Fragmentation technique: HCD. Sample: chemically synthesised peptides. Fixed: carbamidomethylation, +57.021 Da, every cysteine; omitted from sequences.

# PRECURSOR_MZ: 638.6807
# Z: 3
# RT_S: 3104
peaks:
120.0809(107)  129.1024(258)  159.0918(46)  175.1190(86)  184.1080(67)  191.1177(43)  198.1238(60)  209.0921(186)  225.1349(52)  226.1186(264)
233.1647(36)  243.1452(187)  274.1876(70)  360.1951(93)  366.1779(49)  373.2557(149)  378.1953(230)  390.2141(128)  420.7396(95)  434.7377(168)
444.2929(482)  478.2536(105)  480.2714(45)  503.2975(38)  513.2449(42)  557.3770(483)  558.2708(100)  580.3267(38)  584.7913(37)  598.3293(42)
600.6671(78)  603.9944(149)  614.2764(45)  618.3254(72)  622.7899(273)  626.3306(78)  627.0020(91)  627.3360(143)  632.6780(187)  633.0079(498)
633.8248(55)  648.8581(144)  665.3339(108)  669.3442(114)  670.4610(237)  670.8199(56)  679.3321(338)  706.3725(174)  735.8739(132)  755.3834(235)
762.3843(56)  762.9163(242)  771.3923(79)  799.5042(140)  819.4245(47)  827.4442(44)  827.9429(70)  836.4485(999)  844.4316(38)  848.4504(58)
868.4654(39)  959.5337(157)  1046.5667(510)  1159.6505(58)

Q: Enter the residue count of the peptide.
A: Number of residues: 16.

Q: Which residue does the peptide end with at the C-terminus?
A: Arginine, R.

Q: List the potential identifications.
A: NKFIDHISCELLAVVR
Confidence in the match: 99%

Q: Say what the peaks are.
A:
175.1190 y1
274.1876 y2
373.2557 y3
444.2929 y4
557.3770 y5
670.4610 y6
799.5042 y7
959.5337 y8
480.2714 y8 2+
1046.5667 y9
1159.6505 y10
580.3267 y10 2+
648.8581 y11 2+
706.3725 y12 2+
762.9163 y13 2+
836.4485 y14 2+
600.6671 y15 3+
243.1452 b2
390.2141 b3
503.2975 b4
618.3254 b5
755.3834 b6
378.1953 b6 2+
868.4654 b7
434.7377 b7 2+
478.2536 b8 2+
558.2708 b9 2+
622.7899 b10 2+
679.3321 b11 2+
735.8739 b12 2+
771.3923 b13 2+
827.4442 y14-H2O 2+
827.9429 y14-NH3 2+
225.1349 b2-H2O
226.1186 b2-NH3
614.2764 b10-NH3 2+
670.8199 b11-NH3 2+
762.3843 b13-H2O 2+
632.6780 precursor-H2O 3+
633.0079 precursor-NH3 3+
366.1779 internal IDH
513.2449 internal FIDH
120.0809 F immonium